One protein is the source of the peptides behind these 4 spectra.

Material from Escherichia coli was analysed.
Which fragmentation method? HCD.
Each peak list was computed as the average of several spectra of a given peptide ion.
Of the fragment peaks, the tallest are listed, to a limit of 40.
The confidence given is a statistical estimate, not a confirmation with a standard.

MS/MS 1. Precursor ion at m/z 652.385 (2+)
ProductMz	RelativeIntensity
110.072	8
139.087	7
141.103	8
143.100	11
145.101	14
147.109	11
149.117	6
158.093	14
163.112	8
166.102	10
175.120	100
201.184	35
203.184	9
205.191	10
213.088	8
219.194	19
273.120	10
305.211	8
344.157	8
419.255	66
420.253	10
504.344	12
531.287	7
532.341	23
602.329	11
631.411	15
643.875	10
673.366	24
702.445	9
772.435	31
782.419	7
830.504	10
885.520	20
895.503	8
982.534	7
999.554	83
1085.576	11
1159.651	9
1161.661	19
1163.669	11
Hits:
#1 [iTRAQ8plex]-NIVAAGLADR (confidence 0.99)
Matched peaks: y1 175.12, b1 419.26, y8 772.44, y7 673.37, b2 532.34, y9 885.52, b3 631.41, y1-NH3 158.09, a2 504.34, y6 602.33, b1 M+1 420.25, b6 830.50, precursor-NH3++ 643.88, y2-NH3 273.12, b4 702.45, cleaved tag 305.21, y3-NH3 344.16, y5 531.29

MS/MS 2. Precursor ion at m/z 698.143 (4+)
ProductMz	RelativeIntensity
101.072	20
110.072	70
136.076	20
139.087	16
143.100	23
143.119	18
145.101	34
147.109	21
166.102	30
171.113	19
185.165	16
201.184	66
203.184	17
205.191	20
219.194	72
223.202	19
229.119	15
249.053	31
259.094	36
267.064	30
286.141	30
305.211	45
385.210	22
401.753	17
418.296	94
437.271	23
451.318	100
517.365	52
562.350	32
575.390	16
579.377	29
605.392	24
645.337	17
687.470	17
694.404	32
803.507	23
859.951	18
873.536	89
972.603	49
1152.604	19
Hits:
#1 [iTRAQ8plex]-IVGIDAVVLSTQHSEEIDQK[iTRAQ8plex] (confidence 0.99)
Matched peaks: y1 451.32, b1 418.30, b6 873.54, imm. H 110.07, b2 517.37, b7 972.60, cleaved tag 305.21, int(EE) 259.09, y3 694.40, y2-NH3 562.35, int(GID) 286.14, y2 579.38, int(VGID) 385.21, imm. Q 101.07, int(GI) 171.11, y7 1152.60, int(GI-CO) 143.12, y12++ 859.95, y8++ 645.34, b4 687.47, int(ID) 229.12

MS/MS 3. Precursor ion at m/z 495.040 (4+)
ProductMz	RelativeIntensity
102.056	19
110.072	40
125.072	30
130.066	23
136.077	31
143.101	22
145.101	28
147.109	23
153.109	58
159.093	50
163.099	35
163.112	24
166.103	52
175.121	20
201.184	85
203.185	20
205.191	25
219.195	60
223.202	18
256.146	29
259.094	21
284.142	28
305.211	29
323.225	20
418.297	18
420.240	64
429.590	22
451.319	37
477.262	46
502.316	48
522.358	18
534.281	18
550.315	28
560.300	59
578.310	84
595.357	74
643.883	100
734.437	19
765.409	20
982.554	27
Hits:
#1 [iTRAQ8plex]-N[Deamidated]GTLPWLRPDAK[iTRAQ8plex] (confidence 0.99)
Matched peaks: y8++ 643.88, b3 578.31, y7++ 595.36, b1 420.24, b3-H2O 560.30, imm. W 159.09, y6++ 502.32, b2 477.26, y1 451.32, int(PW-CO) 256.15, cleaved tag 305.21, int(PW) 284.14, a3 550.32, y8+++ 429.59, int(PWLRPD) 765.41, y4 734.44, y2 522.36

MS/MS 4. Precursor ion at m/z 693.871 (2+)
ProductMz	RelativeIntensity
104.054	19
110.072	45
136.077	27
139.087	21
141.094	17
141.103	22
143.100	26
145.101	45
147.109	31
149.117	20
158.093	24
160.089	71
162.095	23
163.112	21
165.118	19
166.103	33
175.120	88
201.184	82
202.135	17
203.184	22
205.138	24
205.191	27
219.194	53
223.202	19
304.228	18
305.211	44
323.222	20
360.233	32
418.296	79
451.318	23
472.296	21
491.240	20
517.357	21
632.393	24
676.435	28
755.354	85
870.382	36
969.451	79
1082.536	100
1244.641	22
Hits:
#1 [iTRAQ8plex]-IVDTYGGMAR (confidence 0.99)
Matched peaks: y1 175.12, y7 755.35, y9 969.45, b1 418.30, cleaved tag 305.21, y8 870.38, imm. Y 136.08, y1-NH3 158.09, b3 632.39, y5 491.24, imm. M 104.05

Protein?
S-adenosylmethionine synthase (metK, P0A817).

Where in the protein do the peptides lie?
NGTLPWLRPDAK (155-166), IVGIDAVVLSTQHSEEIDQK (178-197), IVDTYGGMAR (248-257), NIVAAGLADR (285-294).

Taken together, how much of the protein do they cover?
Of the 384 residues in the protein, the peptides cover 52, or 14%.